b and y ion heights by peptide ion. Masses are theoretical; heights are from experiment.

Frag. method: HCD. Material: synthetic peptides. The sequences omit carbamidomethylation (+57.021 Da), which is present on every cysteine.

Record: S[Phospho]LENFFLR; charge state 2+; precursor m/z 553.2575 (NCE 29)
175.119	22	y1
281.090	5	b2
288.203	14	y2
435.271	17	y3
582.340	25	y4
696.383	100	y5
825.425	64	y6
938.509	7	y7

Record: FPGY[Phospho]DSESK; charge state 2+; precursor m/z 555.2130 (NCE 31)
147.113	4	y1
234.145	13	y2
245.128	3	b2
450.219	5	y4
481.679	100	y8++
565.246	2	y5
660.207	1	b5
808.276	2	y6
865.298	22	y7
876.281	2	b7
962.350	10	y8

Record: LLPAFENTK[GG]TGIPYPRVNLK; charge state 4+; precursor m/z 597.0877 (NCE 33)
147.113	9	y1
227.175	23	b2
260.197	2	y2
363.735	3	y6++
493.793	84	y8++
500.628	4	y12+++
534.310	4	y13+++
550.335	2	y9++
578.846	15	y10++
615.339	3	y15+++
629.369	36	y11++
664.362	5	y16+++
688.041	3	y17+++
720.392	25	y18+++
726.462	30	y6
750.438	9	y12++
800.962	7	y13++
857.984	9	y14++
889.525	8	y7
922.505	10	y15++
986.578	100	y8
996.039	16	y16++
1031.558	8	y17++
1156.684	7	y10
1257.731	7	y11

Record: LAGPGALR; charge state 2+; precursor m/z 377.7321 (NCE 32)
175.119	16	y1
185.128	27	b2
242.150	5	b3
257.161	42	y5++
285.672	6	y6++
288.203	4	y2
339.203	2	b4
359.240	5	y3
396.224	3	b5
416.262	49	y4
467.261	1	b6
513.314	24	y5
570.336	100	y6
641.373	60	y7

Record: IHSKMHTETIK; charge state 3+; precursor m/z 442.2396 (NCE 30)
147.113	68	y1
251.150	84	b2
260.197	6	y2
361.245	8	y3
364.701	5	y6++
430.221	8	y7++
482.737	6	b8++
490.287	13	y4
533.261	40	b9++
537.784	100	y9++
591.335	33	y5
597.318	24	b5
606.314	65	y10++
728.394	22	y6
859.434	27	y7
987.529	6	y8

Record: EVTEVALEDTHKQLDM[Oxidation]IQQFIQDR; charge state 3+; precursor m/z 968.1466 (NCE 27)
175.119	80	y1
229.118	60	b2
290.146	20	y2
330.166	90	b3
418.204	50	y3
459.209	90	b4
531.289	30	y4
558.277	60	b5
629.314	40	b6
678.357	40	y5
797.410	10	b14++
806.416	40	y6
839.933	30	y13++
854.923	20	b15++
871.441	30	b8
908.462	20	y14++
934.474	70	y7
958.986	40	y15++
1016.499	40	y16++
1047.558	30	y8
1049.012	30	b18++
1081.021	50	y17++
1137.563	50	y18++
1173.081	100	y19++
1194.594	40	y9
1222.616	40	y20++
1224.574	10	b11
1287.137	20	y21++
1307.147	10	b22++
1309.620	20	y10
1337.661	30	y22++
1550.763	10	y12

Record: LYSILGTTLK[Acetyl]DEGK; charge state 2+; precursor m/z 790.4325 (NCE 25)
204.134	4	y2
277.155	16	b2
333.177	3	y3
364.187	21	b3
448.204	8	y4
477.271	16	b4
552.301	4	y10++
590.355	8	b5
608.843	2	y11++
618.309	9	y5
647.376	1	b6
652.359	4	y12++
731.393	8	y6
733.891	2	y13++
832.441	14	y7
933.489	17	y8
990.510	100	y9
1103.594	49	y10
1216.678	9	y11
1303.710	28	y12

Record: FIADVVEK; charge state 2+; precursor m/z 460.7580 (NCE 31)
147.113	8	y1
261.160	12	b2
276.155	23	y2
375.224	19	y3
474.292	18	y4
589.319	12	y5
660.356	100	y6
773.440	15	y7

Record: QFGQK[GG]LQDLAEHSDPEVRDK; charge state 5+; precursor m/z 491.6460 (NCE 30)
147.113	10	y1
259.158	18	y4++
262.140	2	y2
276.134	3	b2
333.156	14	b3
361.512	3	y9+++
372.206	100	y6++
408.722	2	b6++
418.241	5	y3
461.214	7	b4
465.900	6	y12+++
473.235	11	y8++
504.243	10	y13+++
517.309	19	y4
541.765	23	y9++
546.929	5	y14+++
584.623	3	y15+++
606.286	11	y10++
641.805	35	y11++
646.352	13	y5
698.347	12	y12++
703.352	3	b5
743.405	40	y6
755.860	25	y13++
819.890	7	y14++
858.432	5	y7
945.464	8	y8

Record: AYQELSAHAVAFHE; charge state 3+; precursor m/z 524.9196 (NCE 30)
148.060	4	y1
235.108	53	b2
285.119	49	y2
363.166	9	b3
405.698	22	y7++
432.188	10	y3
441.217	37	y8++
484.733	43	y9++
492.209	3	b4
503.225	19	y4
541.275	44	y10++
602.293	16	y5
605.293	22	b5
605.796	79	y11++
669.826	100	y12++
673.330	29	y6
751.357	16	y13++
810.389	16	y7
881.426	7	y8
968.458	15	y9
1081.542	7	y10

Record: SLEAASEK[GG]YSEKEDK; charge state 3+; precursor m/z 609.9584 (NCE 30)
147.113	4	y1
201.123	34	b2
262.140	8	y2
330.166	8	b3
391.182	4	y3
401.203	3	b4
519.277	4	y4
570.780	8	y8++
635.302	4	y9++
648.320	2	y5
678.818	30	y10++
714.336	35	y11++
735.352	9	y6
749.855	53	y12++
814.376	100	y13++
870.918	2	y14++
898.415	11	y7
1140.553	6	y8
1356.628	3	y10